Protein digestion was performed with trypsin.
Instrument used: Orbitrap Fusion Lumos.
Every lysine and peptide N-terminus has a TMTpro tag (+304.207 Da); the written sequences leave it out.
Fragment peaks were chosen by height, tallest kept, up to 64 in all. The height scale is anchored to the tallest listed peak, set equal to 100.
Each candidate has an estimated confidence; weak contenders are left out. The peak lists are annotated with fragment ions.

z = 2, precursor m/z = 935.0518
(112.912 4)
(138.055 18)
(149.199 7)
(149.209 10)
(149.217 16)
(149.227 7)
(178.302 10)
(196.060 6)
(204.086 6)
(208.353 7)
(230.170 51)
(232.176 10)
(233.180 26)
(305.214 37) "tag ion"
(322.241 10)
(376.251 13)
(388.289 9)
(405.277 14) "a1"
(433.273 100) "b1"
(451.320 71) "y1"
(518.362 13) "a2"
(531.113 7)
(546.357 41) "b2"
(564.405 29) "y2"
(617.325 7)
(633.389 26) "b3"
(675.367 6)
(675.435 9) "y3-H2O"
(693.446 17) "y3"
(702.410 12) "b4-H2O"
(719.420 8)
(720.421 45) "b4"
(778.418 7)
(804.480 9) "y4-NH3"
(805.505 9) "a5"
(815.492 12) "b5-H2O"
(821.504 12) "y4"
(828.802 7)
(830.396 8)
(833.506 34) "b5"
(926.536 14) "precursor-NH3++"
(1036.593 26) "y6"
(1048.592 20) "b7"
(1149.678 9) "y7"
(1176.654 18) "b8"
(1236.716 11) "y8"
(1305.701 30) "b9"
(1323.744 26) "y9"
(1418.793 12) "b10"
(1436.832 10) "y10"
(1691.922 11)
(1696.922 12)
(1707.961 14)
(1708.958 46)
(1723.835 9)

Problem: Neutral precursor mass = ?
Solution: 1868.089 Da, the result of (m/z minus 1.00728) times 2.

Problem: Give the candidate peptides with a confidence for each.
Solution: QISSITNQELK, probability 0.99

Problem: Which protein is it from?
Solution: Intraflagellar transport protein 74 homolog (Ift74, Q8BKE9), residues 409 to 419.

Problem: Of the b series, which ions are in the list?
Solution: b1, b2, b3, b4, b5, b7, b8, b9 and b10.

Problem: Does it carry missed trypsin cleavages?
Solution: No, none.